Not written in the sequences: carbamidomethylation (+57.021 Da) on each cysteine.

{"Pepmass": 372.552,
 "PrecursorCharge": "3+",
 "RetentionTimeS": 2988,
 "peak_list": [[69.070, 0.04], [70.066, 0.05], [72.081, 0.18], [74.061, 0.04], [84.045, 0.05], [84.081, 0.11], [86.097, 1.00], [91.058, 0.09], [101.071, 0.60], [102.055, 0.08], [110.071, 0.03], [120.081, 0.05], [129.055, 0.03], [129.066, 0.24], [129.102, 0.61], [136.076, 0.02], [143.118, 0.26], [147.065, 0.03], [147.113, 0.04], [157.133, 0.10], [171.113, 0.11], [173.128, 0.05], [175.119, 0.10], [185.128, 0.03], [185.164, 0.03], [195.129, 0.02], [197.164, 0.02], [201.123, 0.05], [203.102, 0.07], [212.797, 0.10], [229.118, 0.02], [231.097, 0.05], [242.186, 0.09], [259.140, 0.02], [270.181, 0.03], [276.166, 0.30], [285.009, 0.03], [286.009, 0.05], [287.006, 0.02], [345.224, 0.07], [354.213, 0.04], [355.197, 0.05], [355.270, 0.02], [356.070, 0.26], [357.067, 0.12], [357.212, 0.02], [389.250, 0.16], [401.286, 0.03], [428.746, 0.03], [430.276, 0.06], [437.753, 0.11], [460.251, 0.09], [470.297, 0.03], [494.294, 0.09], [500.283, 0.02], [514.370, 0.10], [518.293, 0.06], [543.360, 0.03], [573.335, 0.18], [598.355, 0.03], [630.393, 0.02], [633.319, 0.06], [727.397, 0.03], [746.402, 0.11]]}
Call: GAIKLDEITR
Match confidence: 99%
Runners-up: none
PTMs: none | Calculated monoisotopic mass: 1114.6346 Da | Matched intensity: 55% | Bond coverage: 8 of 9 | Protein match: Maltose O-acetyltransferase (CNAG_05023, J9VIK7) | Location: 49-58 | Taxon: Cryptococcus neoformans | Residues whose order the peaks leave open: G1-A2
Ion assignments:
- 175.119: y1
- 276.166: y2
- 389.250: y3
- 195.129: y3(2+)
- 518.293: y4
- 633.319: y5
- 746.402: y6
- 437.753: y7(2+)
- 494.294: y8(2+)
- 129.066: b2
- 598.355: b6
- 727.397: b7
- 259.140: y2-NH3
- 500.283: y4-H2O
- 428.746: y7-H2O(2+)
- 355.197: b7-H2O(2+)
- 101.071: a2
- 157.133: int AI-CO
- 185.128: int AI
- 201.123: int LD-CO
- 229.118: int LD
- 242.186: int IK
- 355.270: int IKL
- 357.212: int KLD
- 470.297: int IKLD
- 74.061: immonium T
- 84.045: immonium E-H2O
- 84.081: immonium K-NH3
- 86.097: immonium L/I
- 102.055: immonium E

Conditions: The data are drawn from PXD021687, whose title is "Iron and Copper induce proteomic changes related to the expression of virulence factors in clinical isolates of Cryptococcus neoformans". The biological material was derived from Cryptococcus neoformans VNI. Recorded for this sample: strain: clinical isolate 2807 (VNI); material: cytoplasmic protein extract of yeast cells; medium: minimal medium. The protease here was trypsin. Source instrument: Q Exactive HF.